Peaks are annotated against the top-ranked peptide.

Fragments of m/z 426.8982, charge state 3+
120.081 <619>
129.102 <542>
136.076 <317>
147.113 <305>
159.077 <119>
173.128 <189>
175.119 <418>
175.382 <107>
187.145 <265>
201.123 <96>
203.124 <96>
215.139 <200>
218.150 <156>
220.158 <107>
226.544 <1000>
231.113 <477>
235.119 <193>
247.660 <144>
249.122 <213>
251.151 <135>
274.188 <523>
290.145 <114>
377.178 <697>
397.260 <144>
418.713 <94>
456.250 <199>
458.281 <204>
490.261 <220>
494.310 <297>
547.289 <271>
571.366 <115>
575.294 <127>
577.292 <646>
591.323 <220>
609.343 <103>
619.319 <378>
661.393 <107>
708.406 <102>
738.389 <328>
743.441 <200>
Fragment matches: 175.119 [y1]; 274.188 [y2]; 547.289 [y5]; 456.250 [b4]; 619.319 [b5]; 591.323 [a5]; 136.076 [imm(Y)]
Putative peptide: GRLEYISADVR
Conf.: almost certain, 98%
Calculated mass: 1277.6728 Da
Mass error: -0.0 ppm
Backbone bonds with an ion: 5 of 10
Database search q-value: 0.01
Measured neutral mass: 1277.673 Da
Residues whose order the peaks leave open: G1-E4, S7-D9

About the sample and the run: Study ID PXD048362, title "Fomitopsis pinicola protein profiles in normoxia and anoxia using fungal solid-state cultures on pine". Sample: Fomitopsis pinicola. Digestion enzyme: trypsin. Mass spectrometer: Orbitrap Exploris 480.